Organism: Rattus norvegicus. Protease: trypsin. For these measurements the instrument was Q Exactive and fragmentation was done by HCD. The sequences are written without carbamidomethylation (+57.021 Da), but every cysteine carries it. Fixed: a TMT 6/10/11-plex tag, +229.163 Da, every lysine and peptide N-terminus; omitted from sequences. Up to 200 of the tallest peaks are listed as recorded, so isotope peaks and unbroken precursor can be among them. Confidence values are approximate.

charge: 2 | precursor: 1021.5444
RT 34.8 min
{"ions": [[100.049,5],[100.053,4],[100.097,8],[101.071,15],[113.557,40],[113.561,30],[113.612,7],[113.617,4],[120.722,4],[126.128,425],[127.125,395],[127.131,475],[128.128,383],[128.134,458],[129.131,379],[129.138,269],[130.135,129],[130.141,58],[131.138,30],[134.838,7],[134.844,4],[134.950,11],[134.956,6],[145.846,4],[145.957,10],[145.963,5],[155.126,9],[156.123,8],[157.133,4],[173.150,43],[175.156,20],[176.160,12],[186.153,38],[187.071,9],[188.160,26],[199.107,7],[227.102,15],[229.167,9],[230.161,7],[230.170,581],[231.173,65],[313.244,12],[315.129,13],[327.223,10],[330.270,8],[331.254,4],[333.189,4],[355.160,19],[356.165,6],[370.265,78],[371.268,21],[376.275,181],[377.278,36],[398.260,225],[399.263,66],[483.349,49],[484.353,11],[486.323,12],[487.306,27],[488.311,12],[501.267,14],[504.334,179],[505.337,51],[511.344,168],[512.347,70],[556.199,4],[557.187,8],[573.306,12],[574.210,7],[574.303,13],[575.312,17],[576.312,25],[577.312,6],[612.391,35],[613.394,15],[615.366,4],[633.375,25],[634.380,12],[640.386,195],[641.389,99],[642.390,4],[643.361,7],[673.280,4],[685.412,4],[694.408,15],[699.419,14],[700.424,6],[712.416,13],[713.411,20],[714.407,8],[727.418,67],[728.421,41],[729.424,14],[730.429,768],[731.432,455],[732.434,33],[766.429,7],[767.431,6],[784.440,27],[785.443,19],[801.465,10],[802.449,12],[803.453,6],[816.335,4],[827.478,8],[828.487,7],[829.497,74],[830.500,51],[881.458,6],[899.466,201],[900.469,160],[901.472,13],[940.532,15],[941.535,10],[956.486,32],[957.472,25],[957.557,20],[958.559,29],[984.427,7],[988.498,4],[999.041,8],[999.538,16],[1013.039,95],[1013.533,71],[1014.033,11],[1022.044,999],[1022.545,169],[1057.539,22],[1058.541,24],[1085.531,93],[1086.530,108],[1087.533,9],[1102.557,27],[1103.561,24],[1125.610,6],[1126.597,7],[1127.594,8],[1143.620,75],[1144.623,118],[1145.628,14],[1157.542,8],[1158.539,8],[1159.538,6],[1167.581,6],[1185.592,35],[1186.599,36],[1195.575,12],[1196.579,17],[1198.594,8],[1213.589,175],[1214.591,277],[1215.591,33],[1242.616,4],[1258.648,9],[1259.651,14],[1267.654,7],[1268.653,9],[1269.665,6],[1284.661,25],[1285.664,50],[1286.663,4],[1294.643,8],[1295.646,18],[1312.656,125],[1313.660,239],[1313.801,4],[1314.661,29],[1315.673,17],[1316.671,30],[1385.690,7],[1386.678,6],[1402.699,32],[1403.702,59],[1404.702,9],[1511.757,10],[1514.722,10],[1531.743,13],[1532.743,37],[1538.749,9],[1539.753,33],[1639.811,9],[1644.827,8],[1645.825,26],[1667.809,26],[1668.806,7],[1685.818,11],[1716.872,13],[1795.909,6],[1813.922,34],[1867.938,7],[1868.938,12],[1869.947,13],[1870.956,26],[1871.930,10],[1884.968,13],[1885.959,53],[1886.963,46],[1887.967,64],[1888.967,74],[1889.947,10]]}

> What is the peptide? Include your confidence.
PALESGDGEQVPEQK 99%

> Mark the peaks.
101.071 is imm Q, 126.128 is tag reporter, 127.125 is tag reporter, 127.131 is tag reporter, 128.128 is tag reporter, 128.134 is tag reporter, 129.131 is tag reporter, 129.138 is tag reporter, 130.135 is tag reporter, 130.141 is tag reporter, 131.138 is tag reporter, 187.071 is GE internal, 199.107 is PE-28 internal, 227.102 is PE internal, 230.170 is whole tag, 231.173 is whole tag+i, 315.129 is GEQ internal, 327.223 is b1, 355.160 is PEQ internal, 356.165 is PEQ internal+i, 370.265 is a2, 371.268 is a2+i, 376.275 is y1, 377.278 is y1+i, 398.260 is b2, 399.263 is b2+i, 483.349 is a3, 484.353 is a3+i, 486.323 is y2-18, 487.306 is y2-17, 488.311 is y2-17+i, 504.334 is y2, 505.337 is y2+i, 511.344 is b3, 512.347 is b3+i, 612.391 is a4, 613.394 is a4+i, 615.366 is y3-18, 633.375 is y3, 634.380 is y3+i, 640.386 is b4, 641.389 is b4+i, 642.390 is b4+2i, 699.419 is a5, 700.424 is a5+i, 712.416 is y4-18, 727.418 is b5, 728.421 is b5+i, 729.424 is b5+2i, 730.429 is y4, 731.432 is y4+i, 732.434 is y4+2i, 766.429 is b6-18, 767.431 is b6-18+i, 784.440 is b6, 785.443 is b6+i, 829.497 is y5, 830.500 is y5+i, 881.458 is b7-18, 899.466 is b7, 900.469 is b7+i, 901.472 is b7+2i, 940.532 is y6-17, 941.535 is y6-17+i, 956.486 is b8, 957.557 is y6, 1013.039 is p-17(2+), 1013.533 is p-17(2+)+i, 1014.033 is p-17(2+)+2i, 1057.539 is a9, 1058.541 is a9+i, 1085.531 is b9, 1086.530 is b9+i, 1087.533 is b9+2i, 1125.610 is y8-18, 1126.597 is y8-17, 1127.594 is y8-17+i, 1143.620 is y8, 1185.592 is a10, 1186.599 is a10+i, 1195.575 is b10-18, 1196.579 is b10-18+i, 1213.589 is b10, 1258.648 is y9, 1284.661 is a11, 1294.643 is b11-18, 1312.656 is b11, 1402.699 is y11, 1514.722 is y12-17, 1531.743 is y12, 1538.749 is b13, 1644.827 is y13

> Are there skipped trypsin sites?
The peptide contains none.

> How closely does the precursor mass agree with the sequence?
The theoretical m/z is 1021.5439, which gives an error of +0.4 ppm.